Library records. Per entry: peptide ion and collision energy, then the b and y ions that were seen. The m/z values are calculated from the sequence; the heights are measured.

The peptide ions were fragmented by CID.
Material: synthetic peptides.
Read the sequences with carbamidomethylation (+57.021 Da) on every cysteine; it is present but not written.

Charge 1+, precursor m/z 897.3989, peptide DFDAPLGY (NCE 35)
(352.19,1.0) <y3>
(378.13,2.0) <b3>
(449.17,100.0) <b4>
(520.28,8.0) <y5>
(546.22,5.0) <b5>
(635.30,3.0) <y6>
(659.30,15.0) <b6>
(716.33,28.0) <b7>

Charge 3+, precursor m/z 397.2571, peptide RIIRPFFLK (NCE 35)
(130.60,6.0) <y2++>
(147.11,4.0) <y1>
(270.19,7.0) <b2>
(326.20,1.0) <y5++>
(383.28,2.0) <b3>
(465.79,35.0) <b7++>
(517.33,1.0) <y8++>
(522.33,100.0) <b8++>
(651.39,3.0) <y5>

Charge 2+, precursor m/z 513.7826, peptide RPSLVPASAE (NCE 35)
(148.06,3.0) <y1>
(219.10,9.0) <y2>
(254.16,4.0) <b2>
(306.13,5.0) <y3>
(361.22,1.0) <b7++>
(404.74,8.0) <b8++>
(440.26,28.0) <b9++>
(454.28,7.0) <b4>
(474.22,97.0) <y5>
(553.35,100.0) <b5>
(573.29,5.0) <y6>
(686.37,2.0) <y7>
(721.44,16.0) <b7>
(773.40,1.0) <y8>
(808.47,25.0) <b8>
(879.50,29.0) <b9>

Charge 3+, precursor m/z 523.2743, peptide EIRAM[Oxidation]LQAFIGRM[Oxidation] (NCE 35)
(200.12,1.5) <b3++>
(246.63,3.1) <y4++>
(320.17,10.8) <y5++>
(322.15,3.1) <y2>
(355.69,6.2) <y6++>
(365.70,7.7) <b6++>
(379.18,46.1) <y3>
(399.24,6.2) <b3>
(419.72,4.6) <y7++>
(429.73,16.9) <b7++>
(465.25,38.5) <b8++>
(470.27,63.1) <b4>
(476.26,6.2) <y8++>
(492.26,100.0) <y4>
(538.78,13.8) <b9++>
(549.78,1.5) <y9++>
(585.29,3.1) <y10++>
(595.32,29.2) <b10++>
(617.31,13.8) <b5>
(623.83,3.1) <b11++>
(639.33,29.2) <y5>
(663.34,6.2) <y11++>
(701.88,10.8) <b12++>
(710.37,27.7) <y6>
(730.39,4.6) <b6>
(838.42,3.1) <y7>
(858.45,3.1) <b7>
(929.49,6.2) <b8>
(1076.56,3.1) <b9>

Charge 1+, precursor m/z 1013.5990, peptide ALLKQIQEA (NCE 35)
(298.21,3.0) <b3>
(426.31,11.0) <b4>
(554.37,35.0) <b5>
(588.30,9.0) <y5>
(667.45,77.0) <b6>
(716.39,33.0) <y6>
(795.51,48.0) <b7>
(829.48,22.0) <y7>
(924.55,100.0) <b8>
(942.56,5.0) <y8>

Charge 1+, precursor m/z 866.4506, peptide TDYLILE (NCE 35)
(374.23,3.0) <y3>
(380.15,7.0) <b3>
(487.31,2.0) <y4>
(493.23,26.0) <b4>
(606.31,95.0) <b5>
(650.38,5.0) <y5>
(719.40,100.0) <b6>

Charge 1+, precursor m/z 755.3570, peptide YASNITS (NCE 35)
(320.18,1.0) <y3>
(322.14,2.0) <b3>
(434.22,1.0) <y4>
(436.18,7.0) <b4>
(521.26,24.0) <y5>
(549.27,100.0) <b5>
(592.29,2.0) <y6>
(650.31,37.0) <b6>

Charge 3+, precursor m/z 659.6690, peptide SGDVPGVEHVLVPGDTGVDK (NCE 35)
(260.09,11.0) <b3>
(359.16,10.0) <b4>
(394.69,26.0) <y8++>
(444.23,3.0) <y9++>
(545.78,11.0) <b11++>
(595.31,40.0) <b12++>
(683.35,1.0) <y13++>
(691.33,2.0) <y7>
(761.40,2.0) <y15++>
(788.38,26.0) <y8>
(809.93,100.0) <y16++>
(859.46,7.0) <y17++>
(887.45,3.0) <y9>
(916.97,7.0) <y18++>
(1090.55,1.0) <b11>
(1189.62,8.0) <b12>

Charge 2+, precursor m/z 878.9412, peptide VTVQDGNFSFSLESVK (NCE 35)
(333.21,16.0) <y3>
(428.25,7.0) <b4>
(462.26,25.0) <y4>
(522.27,2.0) <y9++>
(543.28,20.0) <b5>
(575.34,14.0) <y5>
(600.30,3.0) <b6>
(662.37,49.0) <y6>
(665.32,4.0) <y12++>
(714.34,6.0) <b7>
(729.35,61.0) <y13++>
(778.88,100.0) <y14++>
(809.44,40.0) <y7>
(829.41,12.0) <y15++>
(861.41,60.0) <b8>
(896.47,88.0) <y8>
(948.44,4.0) <b9>
(1043.54,58.0) <y9>
(1095.51,7.0) <b10>
(1157.58,11.0) <y10>
(1182.54,3.0) <b11>
(1214.61,37.0) <y11>
(1295.63,4.0) <b12>
(1329.63,42.0) <y12>
(1424.67,8.0) <b13>
(1457.69,15.0) <y13>
(1511.70,2.0) <b14>
(1610.77,5.0) <b15>

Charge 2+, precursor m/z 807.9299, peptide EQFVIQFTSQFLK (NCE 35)
(258.11,4.0) <b2>
(260.20,2.0) <y2>
(405.18,9.0) <b3>
(407.27,17.0) <y3>
(504.25,11.0) <b4>
(535.32,14.0) <y4>
(556.31,4.0) <y9++>
(605.85,4.0) <y10++>
(617.33,19.0) <b5>
(622.36,34.0) <y5>
(679.38,7.0) <y11++>
(723.40,37.0) <y6>
(743.41,12.0) <y12++>
(745.39,21.0) <b6>
(870.47,58.0) <y7>
(892.46,8.0) <b7>
(993.50,11.0) <b8>
(998.53,100.0) <y8>
(1080.54,6.0) <b9>
(1111.61,76.0) <y9>
(1208.59,8.0) <b10>
(1210.68,15.0) <y10>
(1355.66,6.0) <b11>
(1357.75,16.0) <y11>
(1468.75,12.0) <b12>

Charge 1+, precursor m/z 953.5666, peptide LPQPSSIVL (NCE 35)
(339.20,10.0) <b3>
(436.26,1.0) <b4>
(523.29,7.0) <b5>
(610.32,23.0) <b6>
(615.37,77.0) <y6>
(723.40,76.0) <b7>
(743.43,10.0) <y7>
(822.47,100.0) <b8>
(840.48,21.0) <y8>

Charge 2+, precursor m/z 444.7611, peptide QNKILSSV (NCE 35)
(205.12,55.1) <y2>
(243.11,57.1) <b2>
(292.15,100.0) <y3>
(299.19,10.2) <b5++>
(342.71,2.0) <b6++>
(371.20,14.3) <b3>
(380.73,6.1) <y7++>
(386.22,57.1) <b7++>
(405.23,38.8) <y4>
(484.29,12.2) <b4>
(518.32,18.4) <y5>
(597.37,28.6) <b5>
(646.41,24.5) <y6>
(684.40,22.4) <b6>
(760.46,12.2) <y7>
(771.44,18.4) <b7>

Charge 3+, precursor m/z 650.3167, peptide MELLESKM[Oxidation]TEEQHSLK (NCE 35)
(242.65,2.0) <y4++>
(260.20,2.0) <y2>
(261.09,16.0) <b2>
(347.23,3.0) <y3>
(374.17,13.0) <b3>
(484.29,3.0) <y4>
(486.24,2.0) <y8++>
(487.26,3.0) <b4>
(489.74,1.0) <b8++>
(559.76,3.0) <y9++>
(604.78,2.0) <b10++>
(612.35,4.0) <y5>
(616.30,4.0) <b5>
(623.81,7.0) <y10++>
(667.32,15.0) <y11++>
(731.85,32.0) <y12++>
(733.33,7.0) <b12++>
(741.39,7.0) <y6>
(788.39,44.0) <y13++>
(801.86,3.0) <b13++>
(831.43,2.0) <b7>
(844.93,100.0) <y14++>
(870.43,3.0) <y7>
(901.92,5.0) <b15++>
(909.45,26.0) <y15++>
(971.48,2.0) <y8>
(1118.51,1.0) <y9>